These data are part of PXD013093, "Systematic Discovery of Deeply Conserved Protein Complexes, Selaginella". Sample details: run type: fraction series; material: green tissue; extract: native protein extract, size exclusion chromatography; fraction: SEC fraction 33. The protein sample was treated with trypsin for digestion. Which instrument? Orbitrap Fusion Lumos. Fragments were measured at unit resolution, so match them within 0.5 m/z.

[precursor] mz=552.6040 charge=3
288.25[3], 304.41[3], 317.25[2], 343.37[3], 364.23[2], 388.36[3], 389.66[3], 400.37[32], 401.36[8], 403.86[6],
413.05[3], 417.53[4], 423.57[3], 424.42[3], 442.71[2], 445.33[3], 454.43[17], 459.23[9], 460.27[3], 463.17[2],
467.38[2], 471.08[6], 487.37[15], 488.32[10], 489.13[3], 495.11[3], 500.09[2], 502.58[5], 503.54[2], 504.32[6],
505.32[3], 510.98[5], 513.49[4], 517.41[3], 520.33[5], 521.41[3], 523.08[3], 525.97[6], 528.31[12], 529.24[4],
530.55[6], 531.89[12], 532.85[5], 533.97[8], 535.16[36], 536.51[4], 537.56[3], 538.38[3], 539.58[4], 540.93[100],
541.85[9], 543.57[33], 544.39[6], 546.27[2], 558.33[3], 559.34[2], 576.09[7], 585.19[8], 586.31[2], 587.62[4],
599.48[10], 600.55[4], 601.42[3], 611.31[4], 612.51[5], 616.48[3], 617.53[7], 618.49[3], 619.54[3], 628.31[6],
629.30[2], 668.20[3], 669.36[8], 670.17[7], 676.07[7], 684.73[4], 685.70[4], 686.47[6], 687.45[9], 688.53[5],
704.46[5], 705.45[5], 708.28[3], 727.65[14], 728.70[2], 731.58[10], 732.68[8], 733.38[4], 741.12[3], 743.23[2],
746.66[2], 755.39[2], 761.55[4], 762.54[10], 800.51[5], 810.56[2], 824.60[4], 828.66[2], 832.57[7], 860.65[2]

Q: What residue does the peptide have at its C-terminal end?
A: R, arginine.

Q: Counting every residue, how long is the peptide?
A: 15 residues long.

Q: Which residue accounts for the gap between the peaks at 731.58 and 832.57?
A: A gap of 100.99 fits threonine (T), residue mass 101.05.

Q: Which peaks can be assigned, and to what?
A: 617.53 is y5 | 731.58 is y6 | 832.57 is y7 | 599.48 is y5-H2O | 454.43 is b9-H2O²⁺ | 600.55 is y5-H2O isotope | 618.49 is y5 isotope

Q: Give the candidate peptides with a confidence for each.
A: HPAESNSTTNESILR
Chance of being right: 0.99
Lower-ranked matches: n/a

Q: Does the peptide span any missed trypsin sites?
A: There are none.